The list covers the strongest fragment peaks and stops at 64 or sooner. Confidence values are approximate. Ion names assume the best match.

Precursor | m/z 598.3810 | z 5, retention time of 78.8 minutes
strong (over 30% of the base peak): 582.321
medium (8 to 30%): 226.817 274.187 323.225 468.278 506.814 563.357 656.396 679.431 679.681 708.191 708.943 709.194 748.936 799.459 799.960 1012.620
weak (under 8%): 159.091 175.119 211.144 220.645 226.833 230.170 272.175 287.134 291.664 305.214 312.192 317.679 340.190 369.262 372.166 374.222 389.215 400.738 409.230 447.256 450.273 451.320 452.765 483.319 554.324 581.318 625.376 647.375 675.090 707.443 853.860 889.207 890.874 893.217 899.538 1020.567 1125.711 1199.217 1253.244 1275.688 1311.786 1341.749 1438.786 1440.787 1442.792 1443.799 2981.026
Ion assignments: y2 (274.187) | y1 (175.119) | tag ion (305.214) | b3^2 (483.319) | y12^3 (675.090) | y3 (389.215) | y8^2 (647.375) | b1^2 (369.262)
Top hit: [TMTpro]-K[TMTpro]IDAIIK[TMTpro]PFK[TMTpro]LDDVR
Reliability: strong
Other contenders: none
PTMs: a TMTpro tag on the N-terminus, a TMTpro tag on K1, a TMTpro tag on K7 and a TMTpro tag on K10
Calculated mass: 2986.8689 Da
Intensity explained: 8%
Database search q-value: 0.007
Stretches of unproven order: I2-D3, A4-K7, P8-D12

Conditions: Proteolysis was carried out with trypsin. MS used: Orbitrap Fusion Lumos.